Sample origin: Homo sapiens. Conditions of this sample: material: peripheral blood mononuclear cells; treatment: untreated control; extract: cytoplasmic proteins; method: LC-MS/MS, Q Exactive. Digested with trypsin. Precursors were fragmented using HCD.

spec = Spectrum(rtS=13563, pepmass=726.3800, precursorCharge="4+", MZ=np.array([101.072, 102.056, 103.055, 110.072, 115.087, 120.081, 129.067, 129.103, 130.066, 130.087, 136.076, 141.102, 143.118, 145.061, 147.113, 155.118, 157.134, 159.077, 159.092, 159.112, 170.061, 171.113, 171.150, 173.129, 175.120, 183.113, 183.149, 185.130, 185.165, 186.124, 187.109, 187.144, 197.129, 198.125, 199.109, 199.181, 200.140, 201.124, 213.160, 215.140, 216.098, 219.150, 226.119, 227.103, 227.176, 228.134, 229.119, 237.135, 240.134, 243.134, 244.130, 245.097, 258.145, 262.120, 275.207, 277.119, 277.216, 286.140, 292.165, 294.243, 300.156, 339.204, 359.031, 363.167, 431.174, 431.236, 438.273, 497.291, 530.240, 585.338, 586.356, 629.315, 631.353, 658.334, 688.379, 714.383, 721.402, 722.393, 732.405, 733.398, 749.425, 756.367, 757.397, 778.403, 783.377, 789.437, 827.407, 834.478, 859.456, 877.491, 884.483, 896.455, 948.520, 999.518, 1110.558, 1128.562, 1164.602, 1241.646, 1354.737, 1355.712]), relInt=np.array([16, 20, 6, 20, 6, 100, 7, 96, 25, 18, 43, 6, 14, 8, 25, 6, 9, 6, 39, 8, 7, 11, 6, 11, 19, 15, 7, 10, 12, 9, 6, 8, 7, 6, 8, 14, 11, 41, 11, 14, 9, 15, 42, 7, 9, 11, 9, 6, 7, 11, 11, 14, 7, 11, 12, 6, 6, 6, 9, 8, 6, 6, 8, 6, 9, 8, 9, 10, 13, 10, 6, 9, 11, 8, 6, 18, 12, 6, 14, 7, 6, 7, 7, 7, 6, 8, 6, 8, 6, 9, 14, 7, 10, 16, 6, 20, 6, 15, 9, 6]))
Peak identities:
- 147.113: y1
- 275.207: y2
- 438.273: y3
- 585.338: y4
- 714.383: y5
- 884.483: y7
- 999.518: y8
- 1128.562: y9
- 1241.646: y10
- 1354.737: y11
- 145.061: b2
- 244.130: b3
- 129.103: y1-18
- 130.087: y1-17
- 1110.558: y9-18
- 226.119: b3-18
- 286.140: DGI internal
- 300.156: GIE internal
- 363.167: FNT internal
- 431.174: PM[Oxidation]W internal
- 629.315: PM[Oxidation]WVV internal
- 102.056: Imm-E
- 120.081: Imm-F
- 136.076: Imm-Y
- 159.092: Imm-W
Sequence: GSVFNTWKPM[Oxidation]WVVLLEDGIEFYKK - 99%
Modifications: oxidation on M10 | Explained intensity: 44% | Protein match: Pleckstrin (PLEK, P08567) | Precursor neutral mass: 2901.491 Da